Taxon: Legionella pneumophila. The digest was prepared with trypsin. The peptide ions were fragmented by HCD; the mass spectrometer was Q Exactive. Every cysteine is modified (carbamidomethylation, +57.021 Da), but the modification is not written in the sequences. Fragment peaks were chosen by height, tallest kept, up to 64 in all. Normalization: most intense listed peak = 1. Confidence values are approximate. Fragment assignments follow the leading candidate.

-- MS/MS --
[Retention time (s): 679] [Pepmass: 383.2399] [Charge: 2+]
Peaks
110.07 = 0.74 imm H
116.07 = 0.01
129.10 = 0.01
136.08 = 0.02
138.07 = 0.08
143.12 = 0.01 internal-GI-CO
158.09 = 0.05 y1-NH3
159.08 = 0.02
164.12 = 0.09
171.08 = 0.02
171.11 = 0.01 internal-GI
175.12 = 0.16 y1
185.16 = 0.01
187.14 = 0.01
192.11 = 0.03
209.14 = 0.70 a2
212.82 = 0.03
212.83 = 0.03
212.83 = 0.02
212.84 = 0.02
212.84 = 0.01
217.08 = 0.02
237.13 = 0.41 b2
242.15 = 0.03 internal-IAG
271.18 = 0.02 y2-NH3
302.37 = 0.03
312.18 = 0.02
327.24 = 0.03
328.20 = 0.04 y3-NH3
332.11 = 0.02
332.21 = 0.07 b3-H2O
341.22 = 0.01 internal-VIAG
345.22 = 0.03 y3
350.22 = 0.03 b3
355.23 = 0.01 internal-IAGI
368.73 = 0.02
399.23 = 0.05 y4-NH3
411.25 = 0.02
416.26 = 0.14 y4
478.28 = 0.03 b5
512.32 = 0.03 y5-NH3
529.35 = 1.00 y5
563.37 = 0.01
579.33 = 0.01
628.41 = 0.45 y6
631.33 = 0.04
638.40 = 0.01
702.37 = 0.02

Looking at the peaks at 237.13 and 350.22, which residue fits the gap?
Subtraction gives 113.09, which matches the residue mass of leucine or isoleucine (L/I) (113.08).

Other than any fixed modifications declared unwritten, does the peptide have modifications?
No, none.

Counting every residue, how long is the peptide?
Peptide length = 7 residues.

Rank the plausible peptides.
HVIAGIR, confident